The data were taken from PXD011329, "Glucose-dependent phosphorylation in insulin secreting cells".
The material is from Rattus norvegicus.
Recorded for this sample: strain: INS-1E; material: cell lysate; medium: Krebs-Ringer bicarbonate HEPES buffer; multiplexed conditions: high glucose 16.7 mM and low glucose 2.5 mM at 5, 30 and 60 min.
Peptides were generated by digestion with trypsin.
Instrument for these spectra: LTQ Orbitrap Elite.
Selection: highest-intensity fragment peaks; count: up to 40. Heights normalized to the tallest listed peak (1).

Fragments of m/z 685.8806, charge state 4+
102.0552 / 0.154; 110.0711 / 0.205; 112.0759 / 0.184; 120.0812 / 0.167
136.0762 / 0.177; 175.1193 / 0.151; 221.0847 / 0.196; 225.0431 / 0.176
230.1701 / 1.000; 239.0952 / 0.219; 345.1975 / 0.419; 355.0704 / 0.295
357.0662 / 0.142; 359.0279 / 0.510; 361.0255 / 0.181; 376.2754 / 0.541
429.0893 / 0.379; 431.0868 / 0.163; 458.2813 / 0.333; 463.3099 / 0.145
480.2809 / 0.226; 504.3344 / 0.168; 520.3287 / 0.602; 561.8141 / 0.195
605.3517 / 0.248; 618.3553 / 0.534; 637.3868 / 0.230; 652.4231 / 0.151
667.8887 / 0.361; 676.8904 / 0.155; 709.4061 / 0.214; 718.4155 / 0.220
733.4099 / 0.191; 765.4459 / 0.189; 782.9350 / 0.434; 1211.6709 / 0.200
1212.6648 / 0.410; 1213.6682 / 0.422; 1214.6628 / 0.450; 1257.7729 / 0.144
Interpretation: (+229.16)-EK(+229.16)GADYLVTEVENGGSLGSK(+229.16) (confidence 0.90)
Elemental formula: C111[13C]12H201N26[15N]3O40 | Theoretical neutral mass: 2739.4899 Da | Share of listed intensity explained: 42% | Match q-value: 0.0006 | Observed mass: 2739.493 Da
Annotation:
102.0552 / 0.154 = imm. E; 110.0711 / 0.205 = unassigned; 112.0759 / 0.184 = unassigned; 120.0812 / 0.167 = unassigned
136.0762 / 0.177 = imm. Y; 175.1193 / 0.151 = unassigned; 221.0847 / 0.196 = unassigned; 225.0431 / 0.176 = unassigned
230.1701 / 1.000 = cleaved tag; 239.0952 / 0.219 = unassigned; 345.1975 / 0.419 = unassigned; 355.0704 / 0.295 = unassigned
357.0662 / 0.142 = unassigned; 359.0279 / 0.510 = unassigned; 361.0255 / 0.181 = unassigned; 376.2754 / 0.541 = y1
429.0893 / 0.379 = unassigned; 431.0868 / 0.163 = unassigned; 458.2813 / 0.333 = unassigned; 463.3099 / 0.145 = y2
480.2809 / 0.226 = b5(2+); 504.3344 / 0.168 = unassigned; 520.3287 / 0.602 = y3; 561.8141 / 0.195 = b6(2+)
605.3517 / 0.248 = unassigned; 618.3553 / 0.534 = b7(2+); 637.3868 / 0.230 = unassigned; 652.4231 / 0.151 = unassigned
667.8887 / 0.361 = b8(2+); 676.8904 / 0.155 = unassigned; 709.4061 / 0.214 = b9-18(2+); 718.4155 / 0.220 = b9(2+)
733.4099 / 0.191 = unassigned; 765.4459 / 0.189 = unassigned; 782.9350 / 0.434 = b10(2+); 1211.6709 / 0.200 = unassigned
1212.6648 / 0.410 = unassigned; 1213.6682 / 0.422 = unassigned; 1214.6628 / 0.450 = unassigned; 1257.7729 / 0.144 = unassigned